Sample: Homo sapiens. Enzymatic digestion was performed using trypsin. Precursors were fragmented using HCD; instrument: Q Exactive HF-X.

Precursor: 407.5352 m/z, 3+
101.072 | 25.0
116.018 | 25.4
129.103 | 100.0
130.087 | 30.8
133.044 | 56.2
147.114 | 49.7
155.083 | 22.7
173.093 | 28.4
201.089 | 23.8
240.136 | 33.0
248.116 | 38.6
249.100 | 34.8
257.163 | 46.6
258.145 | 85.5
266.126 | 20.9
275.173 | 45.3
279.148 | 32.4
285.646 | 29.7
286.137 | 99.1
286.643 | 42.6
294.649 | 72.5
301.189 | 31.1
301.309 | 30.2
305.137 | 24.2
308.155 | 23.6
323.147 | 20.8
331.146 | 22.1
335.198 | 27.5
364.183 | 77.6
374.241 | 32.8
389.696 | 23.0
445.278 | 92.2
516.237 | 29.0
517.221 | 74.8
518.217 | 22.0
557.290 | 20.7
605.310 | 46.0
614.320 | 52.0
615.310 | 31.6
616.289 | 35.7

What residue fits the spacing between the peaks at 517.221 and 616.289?
They sit 99.068 apart, and that matches valine (V) (residue mass 99.068).

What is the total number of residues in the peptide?
11 amino acid residues.

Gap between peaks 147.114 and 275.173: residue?
Between the peaks lies a gap of 128.059, matching glutamine (Q), for which the residue mass is 128.059.

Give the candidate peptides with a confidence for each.
(-17.03)-QHGPNVC(+57.02)AVQK
Chance of being right: 99%

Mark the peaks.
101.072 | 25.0 [imm. Q]
116.018 | 25.4 [none]
129.103 | 100.0 [y1-18]
130.087 | 30.8 [y1-17]
133.044 | 56.2 [imm. C(cam)]
147.114 | 49.7 [y1]
155.083 | 22.7 [none]
173.093 | 28.4 [none]
201.089 | 23.8 [none]
240.136 | 33.0 [none]
248.116 | 38.6 [none]
249.100 | 34.8 [b2]
257.163 | 46.6 [y2-18]
258.145 | 85.5 [y2-17]
266.126 | 20.9 [none]
275.173 | 45.3 [y2]
279.148 | 32.4 [none]
285.646 | 29.7 [none]
286.137 | 99.1 [none]
286.643 | 42.6 [none]
294.649 | 72.5 [y5-17(2+)]
301.189 | 31.1 [none]
301.309 | 30.2 [none]
305.137 | 24.2 [none]
308.155 | 23.6 [none]
323.147 | 20.8 [none]
331.146 | 22.1 [int VC(+57.02)A]
335.198 | 27.5 [none]
364.183 | 77.6 [none]
374.241 | 32.8 [y3]
389.696 | 23.0 [none]
445.278 | 92.2 [y4]
516.237 | 29.0 [none]
517.221 | 74.8 [b5]
518.217 | 22.0 [none]
557.290 | 20.7 [none]
605.310 | 46.0 [y5]
614.320 | 52.0 [none]
615.310 | 31.6 [none]
616.289 | 35.7 [b6]

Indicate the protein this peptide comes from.
Transforming growth factor-beta-induced protein ig-h3 (TGFBI, Q15582), residues 43 to 53.

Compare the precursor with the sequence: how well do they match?
The calculated m/z comes out at 407.5329, for an error of +5.7 ppm.

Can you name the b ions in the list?
b2, b5 and b6.

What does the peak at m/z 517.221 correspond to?
The ion b5 accounts for m/z 517.221: the first 5 residues (QHGPN), charge 1+.